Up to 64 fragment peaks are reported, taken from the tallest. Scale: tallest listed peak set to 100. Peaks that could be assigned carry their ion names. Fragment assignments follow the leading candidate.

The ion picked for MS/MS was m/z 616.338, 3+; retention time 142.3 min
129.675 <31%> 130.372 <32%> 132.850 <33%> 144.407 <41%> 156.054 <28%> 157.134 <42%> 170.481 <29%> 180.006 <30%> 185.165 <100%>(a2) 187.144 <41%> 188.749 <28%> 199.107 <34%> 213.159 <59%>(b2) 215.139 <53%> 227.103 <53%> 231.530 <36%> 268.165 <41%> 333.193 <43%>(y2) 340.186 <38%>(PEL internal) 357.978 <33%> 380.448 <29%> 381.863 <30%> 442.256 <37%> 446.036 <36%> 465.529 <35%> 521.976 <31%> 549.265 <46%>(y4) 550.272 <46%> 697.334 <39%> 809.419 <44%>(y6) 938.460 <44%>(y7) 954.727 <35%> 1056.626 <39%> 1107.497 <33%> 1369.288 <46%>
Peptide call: IVAITLNSPELFSEWK
Estimated confidence: very likely
Elemental formula: C87H135N19O25; Bonds covered: 5 of 15; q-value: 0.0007; Source protein: Aspartate aminotransferase (GOT1, A0A671W439); Location: 303-318; Organism: Sparus aurata; Measured neutral mass: 1845.992 Da; Order not fixed by the main ion series: I1-V2, A3-P9, L11-F12, S13-E14, W15-K16

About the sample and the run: Biological source: Sparus aurata. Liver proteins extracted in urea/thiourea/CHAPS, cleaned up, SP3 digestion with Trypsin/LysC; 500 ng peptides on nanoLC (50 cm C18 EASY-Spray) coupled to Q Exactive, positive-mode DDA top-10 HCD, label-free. Sample details: material: liver; trial: hypoxia; time: 48 h. Cleavage enzyme: trypsin. The data come from Q Exactive.